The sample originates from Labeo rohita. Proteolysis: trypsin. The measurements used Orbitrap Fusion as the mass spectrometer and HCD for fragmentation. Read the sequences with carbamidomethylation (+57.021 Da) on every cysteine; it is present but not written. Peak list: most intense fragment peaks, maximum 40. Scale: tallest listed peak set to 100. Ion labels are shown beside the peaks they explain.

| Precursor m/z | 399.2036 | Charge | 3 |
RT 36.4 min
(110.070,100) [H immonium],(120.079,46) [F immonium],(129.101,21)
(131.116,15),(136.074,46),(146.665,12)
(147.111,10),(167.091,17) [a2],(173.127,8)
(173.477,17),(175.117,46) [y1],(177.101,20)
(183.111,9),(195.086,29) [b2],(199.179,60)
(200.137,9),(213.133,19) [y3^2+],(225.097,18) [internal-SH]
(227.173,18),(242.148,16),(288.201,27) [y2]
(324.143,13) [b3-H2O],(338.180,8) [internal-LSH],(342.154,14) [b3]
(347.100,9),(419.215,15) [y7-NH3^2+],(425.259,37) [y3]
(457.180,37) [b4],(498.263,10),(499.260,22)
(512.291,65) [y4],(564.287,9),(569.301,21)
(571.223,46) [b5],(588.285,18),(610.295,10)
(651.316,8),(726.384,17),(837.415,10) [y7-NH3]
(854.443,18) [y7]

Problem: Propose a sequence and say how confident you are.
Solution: HGFDNLSHLR
Match confidence: very high

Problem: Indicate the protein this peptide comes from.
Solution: Aldehyde dehydrogenase family 3 member A2 (ROHU_028626, A0A498MB36), residues 406 to 415 (other genes whose proteins hold it: 2).

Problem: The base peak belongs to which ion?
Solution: The ion at m/z 110.070 is H immonium, corresponding to the immonium ion of histidine.